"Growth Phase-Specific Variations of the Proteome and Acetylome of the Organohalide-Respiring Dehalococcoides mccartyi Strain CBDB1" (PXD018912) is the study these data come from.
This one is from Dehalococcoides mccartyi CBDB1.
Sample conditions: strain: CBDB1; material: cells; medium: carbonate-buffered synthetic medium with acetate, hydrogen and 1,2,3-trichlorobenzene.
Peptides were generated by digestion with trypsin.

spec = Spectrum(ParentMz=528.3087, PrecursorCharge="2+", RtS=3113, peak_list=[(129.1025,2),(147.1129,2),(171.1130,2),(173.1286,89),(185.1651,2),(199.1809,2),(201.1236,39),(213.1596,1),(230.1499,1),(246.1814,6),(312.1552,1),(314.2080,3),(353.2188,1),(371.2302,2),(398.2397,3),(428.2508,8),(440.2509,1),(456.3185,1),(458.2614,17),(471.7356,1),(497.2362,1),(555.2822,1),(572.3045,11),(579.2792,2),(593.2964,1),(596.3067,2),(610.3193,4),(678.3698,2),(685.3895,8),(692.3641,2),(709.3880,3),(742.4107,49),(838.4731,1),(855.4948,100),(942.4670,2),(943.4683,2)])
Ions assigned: y1 +K (147.1129); y2 +V (246.1814); y4 +PD (458.2614); y5 +N (572.3045); y6 +L (685.3895); y7 +G (742.4107); y8 +L (855.4948); y8^2 (428.2508); b2 +TV (201.1236); b3 +L (314.2080); b4 +G (371.2302); y1-H2O (129.1025); y4-H2O (440.2509); y5-NH3 (555.2822); y8-NH3 (838.4731); b4-H2O (353.2188); a2 (173.1286); internal LG (171.1130); internal VL-CO (185.1651); internal VL (213.1596); internal PDV (312.1552); internal LGLN (398.2397)
Peptide call: TVLGLNPDVK
Confidence: confident
Formula: C47H82N12O15
Calculated monoisotopic mass: 1054.6023 Da
Mass error: +0.6 ppm
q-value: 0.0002
Organism: Dehalococcoides mccartyi